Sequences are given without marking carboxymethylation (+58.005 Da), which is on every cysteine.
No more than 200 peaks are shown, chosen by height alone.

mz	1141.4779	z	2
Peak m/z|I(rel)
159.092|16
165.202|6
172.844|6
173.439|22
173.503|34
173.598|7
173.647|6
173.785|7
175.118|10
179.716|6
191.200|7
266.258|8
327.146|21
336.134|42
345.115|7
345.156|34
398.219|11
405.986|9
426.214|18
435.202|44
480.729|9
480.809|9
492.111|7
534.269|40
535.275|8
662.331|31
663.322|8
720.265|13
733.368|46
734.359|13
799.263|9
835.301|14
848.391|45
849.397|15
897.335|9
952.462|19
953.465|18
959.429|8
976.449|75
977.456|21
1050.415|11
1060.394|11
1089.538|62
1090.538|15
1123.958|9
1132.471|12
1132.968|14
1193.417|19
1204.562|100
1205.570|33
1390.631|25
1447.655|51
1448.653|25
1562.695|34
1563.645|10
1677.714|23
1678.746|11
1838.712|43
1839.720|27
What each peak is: 159.092 -> immonium W, 175.118 -> y1, 327.146 -> b3-18, 336.134 -> y2, 345.156 -> b3, 426.214 -> b4-18, 435.202 -> y3, 534.269 -> y4, 535.275 -> y4 isotope, 662.331 -> y5, 720.265 -> b6, 733.368 -> y6, 835.301 -> b7, 848.391 -> y7, 849.397 -> y7 isotope, 959.429 -> y8-17, 976.449 -> y8, 977.456 -> y8 isotope, 1060.394 -> b9-18, 1089.538 -> y9, 1090.538 -> y9 isotope, 1132.471 -> precursor-18(2+), 1132.968 -> precursor-18(2+) isotope, 1193.417 -> b10, 1204.562 -> y10, 1205.570 -> y10 isotope, 1390.631 -> y11, 1447.655 -> y12, 1448.653 -> y12 isotope, 1562.695 -> y13, 1677.714 -> y14, 1838.712 -> y15, 1839.720 -> y15 isotope
Best match: WGTVCDDGWDIQDAQVVCR, probability 99%
PTMs: only the fixed ones; Molecular formula: C96H140N26O35S2; Precursor mass error: -0.1 ppm; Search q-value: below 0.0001; Order not fixed by the main ion series: W1-T3

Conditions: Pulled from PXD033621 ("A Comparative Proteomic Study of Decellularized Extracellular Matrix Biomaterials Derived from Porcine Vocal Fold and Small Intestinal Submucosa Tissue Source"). The sample under study is from Sus scrofa. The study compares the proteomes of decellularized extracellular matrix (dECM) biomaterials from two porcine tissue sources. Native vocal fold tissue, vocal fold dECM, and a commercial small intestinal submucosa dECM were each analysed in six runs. Sample conditions: material: vocal fold; treatment: decellularized. Protease: trypsin. Which instrument? Orbitrap Fusion.